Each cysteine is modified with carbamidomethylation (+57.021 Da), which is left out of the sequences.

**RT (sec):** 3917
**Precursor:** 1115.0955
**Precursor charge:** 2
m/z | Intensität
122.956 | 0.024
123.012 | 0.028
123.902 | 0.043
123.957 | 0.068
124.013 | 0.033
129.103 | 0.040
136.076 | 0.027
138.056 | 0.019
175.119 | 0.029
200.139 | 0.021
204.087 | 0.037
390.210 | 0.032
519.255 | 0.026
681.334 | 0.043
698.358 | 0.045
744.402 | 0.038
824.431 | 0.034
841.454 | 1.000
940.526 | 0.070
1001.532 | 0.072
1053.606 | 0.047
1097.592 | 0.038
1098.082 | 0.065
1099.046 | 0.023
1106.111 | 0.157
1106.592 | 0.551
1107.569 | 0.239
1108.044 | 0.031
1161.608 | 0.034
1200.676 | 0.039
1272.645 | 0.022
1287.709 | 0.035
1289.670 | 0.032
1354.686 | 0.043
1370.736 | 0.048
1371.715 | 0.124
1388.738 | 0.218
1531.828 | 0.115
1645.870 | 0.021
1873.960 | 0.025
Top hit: QVKNNNPFSFLVPPKESQR
Estimated confidence: high, 99%
Other possibilities: none close
Modifications: none | Chemical formula: C100H157N29O29 | Calculated mass: 2228.1702 Da | Precursor error: +2.8 ppm | Explained intensity: 74% | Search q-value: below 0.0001 | Neutral mass: 2228.176 Da | Stretches of unproven order: Q1-V2, P7-F8, P14-K15, S17-Q18
Peak identities:
mz,ion
175.119,y1
390.210,y3
519.255,y4
744.402,y6
841.454,y7
940.526,y8
1053.606,y9
1200.676,y10
1287.709,y11
1531.828,y13
1645.870,y14
1873.960,y16
1001.532,y17++
698.358,b6
1289.670,b11
1388.738,b12
824.431,y7-NH3
681.334,b6-NH3
1272.645,b11-NH3
1370.736,b12-H2O
1371.715,b12-NH3
200.139,a2
1106.592,precursor-NH3++

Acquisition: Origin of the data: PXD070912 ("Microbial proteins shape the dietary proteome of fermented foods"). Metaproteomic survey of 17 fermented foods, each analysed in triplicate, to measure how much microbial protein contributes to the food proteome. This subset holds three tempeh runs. Sample details: material: tempeh; extract: SDS lysate, S-Trap tryptic peptides. Protein digestion was performed with trypsin. The peptide ions were fragmented by HCD; the mass spectrometer was Orbitrap Exploris 480.